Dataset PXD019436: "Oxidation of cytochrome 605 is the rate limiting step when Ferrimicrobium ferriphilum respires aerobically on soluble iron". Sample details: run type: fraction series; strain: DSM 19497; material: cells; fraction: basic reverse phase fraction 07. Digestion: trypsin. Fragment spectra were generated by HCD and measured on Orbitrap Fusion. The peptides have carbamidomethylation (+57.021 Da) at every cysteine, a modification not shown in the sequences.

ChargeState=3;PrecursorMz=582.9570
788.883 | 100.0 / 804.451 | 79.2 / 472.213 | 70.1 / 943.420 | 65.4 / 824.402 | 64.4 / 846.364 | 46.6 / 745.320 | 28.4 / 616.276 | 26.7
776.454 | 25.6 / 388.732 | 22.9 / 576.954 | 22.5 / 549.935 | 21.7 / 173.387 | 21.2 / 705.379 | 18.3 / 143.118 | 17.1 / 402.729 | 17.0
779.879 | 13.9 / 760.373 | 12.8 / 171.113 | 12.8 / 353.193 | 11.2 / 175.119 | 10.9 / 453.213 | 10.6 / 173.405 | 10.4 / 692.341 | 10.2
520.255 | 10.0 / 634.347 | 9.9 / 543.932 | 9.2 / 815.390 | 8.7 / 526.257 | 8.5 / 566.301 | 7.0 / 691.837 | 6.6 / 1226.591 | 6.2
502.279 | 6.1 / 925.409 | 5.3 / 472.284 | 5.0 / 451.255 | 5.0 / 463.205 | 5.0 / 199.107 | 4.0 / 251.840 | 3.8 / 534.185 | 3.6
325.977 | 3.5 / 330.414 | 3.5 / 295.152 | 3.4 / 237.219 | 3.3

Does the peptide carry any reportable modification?
No, there is none to report.

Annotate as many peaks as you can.
788.883 [y13 2+], 804.451 [b8], 472.213 [y7 2+], 943.420 [y7], 824.402 [y14 2+], 846.364 [y6], 745.320 [y5], 616.276 [y4], 776.454 [a8], 576.954 [p-H2O 3+], 549.935 [y14 3+], 705.379 [b7], 143.118 [a2], 402.729 [b8 2+], 779.879 [y13-H2O 2+], 760.373 [y12 2+], 171.113 [b2], 353.193 [b7 2+], 175.119 [y1], 453.213 [y3], 692.341 [y11 2+ isotope], 815.390 [y14-H2O 2+], 526.257 [y13 3+], 566.301 [b11 2+], 691.837 [y11 2+], 925.409 [y7-H2O], 451.255 [b9 2+], 463.205 [y7-H2O 2+], 199.107 [PT internal]

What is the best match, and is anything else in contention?
VAGHRPSVPTEYYDR - 0.99